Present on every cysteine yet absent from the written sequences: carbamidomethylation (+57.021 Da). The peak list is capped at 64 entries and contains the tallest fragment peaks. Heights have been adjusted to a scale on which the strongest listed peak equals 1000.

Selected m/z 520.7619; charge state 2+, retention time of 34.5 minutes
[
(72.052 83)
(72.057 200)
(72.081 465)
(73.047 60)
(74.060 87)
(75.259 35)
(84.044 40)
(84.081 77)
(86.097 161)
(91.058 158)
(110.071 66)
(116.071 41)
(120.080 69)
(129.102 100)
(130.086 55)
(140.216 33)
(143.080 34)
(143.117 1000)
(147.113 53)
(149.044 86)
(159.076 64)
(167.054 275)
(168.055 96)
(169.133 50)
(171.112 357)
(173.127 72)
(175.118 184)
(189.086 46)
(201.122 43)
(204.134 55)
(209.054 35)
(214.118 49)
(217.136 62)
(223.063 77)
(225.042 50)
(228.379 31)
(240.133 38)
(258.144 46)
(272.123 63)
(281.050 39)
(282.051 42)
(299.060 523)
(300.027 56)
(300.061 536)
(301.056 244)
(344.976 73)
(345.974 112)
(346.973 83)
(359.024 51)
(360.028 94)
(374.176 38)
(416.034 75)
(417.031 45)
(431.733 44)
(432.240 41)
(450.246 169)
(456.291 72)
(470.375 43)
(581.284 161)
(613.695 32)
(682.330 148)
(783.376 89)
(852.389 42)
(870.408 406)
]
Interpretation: AVSTTMGFAR (very high, 99%)
Modifications: none
Elemental formula: C44H73N13O14S
Precursor mass error: -2.7 ppm
Explained intensity: 42%
Protein: Pyruvate dehydrogenase E1 component (pdhA, A0A0K2GIK6)
Residues: 496-505
Species: Nitrospira moscoviensis
Measured neutral mass: 1039.509 Da
Stretches of unproven order: A1-V2, G7-A9
Peak annotations: 175.118 is y1 +R, 450.246 is y4 +GFA, 581.284 is y5 +M, 682.330 is y6 +T, 783.376 is y7 +T, 870.408 is y8 +S, 171.112 is b2 +AV, 258.144 is b3 +S, 240.133 is b3-H2O, 143.117 is a2, 189.086 is int. ST, 72.081 is imm. V, 74.060 is imm. T, 120.080 is imm. F

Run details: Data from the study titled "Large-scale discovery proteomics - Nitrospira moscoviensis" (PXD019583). Taxonomy: Nitrospira moscoviensis. The sample: run type: fraction series; strain: M-1; genome: NZ_CP011801.1; material: cells; medium: NOB mineral salts medium with nitrite; setting: membrane bioreactor, steady state; extract: soluble protein fraction, high pH reversed-phase fractionated; fraction: high pH fraction 5. Protease used: trypsin. The peptides were measured on Q Exactive.